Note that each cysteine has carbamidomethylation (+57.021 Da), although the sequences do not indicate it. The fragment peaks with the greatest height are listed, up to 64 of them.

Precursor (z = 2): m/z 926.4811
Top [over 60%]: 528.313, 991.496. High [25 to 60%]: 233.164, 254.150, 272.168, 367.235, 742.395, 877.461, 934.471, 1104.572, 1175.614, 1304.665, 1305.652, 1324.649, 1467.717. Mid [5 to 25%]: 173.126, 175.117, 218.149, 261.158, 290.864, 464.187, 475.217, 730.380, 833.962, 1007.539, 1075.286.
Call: ALSIYEALGGPHDPNVAK
Match confidence: secure
Modified residues: none | Elemental formula: C83H130N22O26 | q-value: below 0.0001 | Protein: Kinesin light chain 3 (KLC3, Q6P597) | Residues whose order the peaks leave open: A1-I4, G10-D13, P14-V16, A17-K18
Ions assigned: 218.149: y2, 254.150: b3-H2O, 367.235: b4-H2O, 464.187: int. HDPN, 528.313: y5, 730.380: b7-H2O, 934.471: y9, 991.496: y10, 1104.572: y11, 1175.614: y12, 1304.665: y13, 1324.649: b13, 1467.717: y14

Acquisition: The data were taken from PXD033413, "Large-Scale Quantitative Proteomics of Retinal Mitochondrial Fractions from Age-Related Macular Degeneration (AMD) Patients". This sample is of Homo sapiens origin. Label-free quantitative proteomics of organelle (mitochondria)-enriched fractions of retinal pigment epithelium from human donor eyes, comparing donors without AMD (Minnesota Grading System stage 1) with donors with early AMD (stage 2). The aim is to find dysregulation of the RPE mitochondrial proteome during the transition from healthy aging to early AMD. Recorded for this sample: material: retinal pigment epithelium, organelle-enriched fraction; clinical group: early AMD (Minnesota Grading System stage 2). The protease used was trypsin. Mass spectrometer: Orbitrap Fusion Lumos.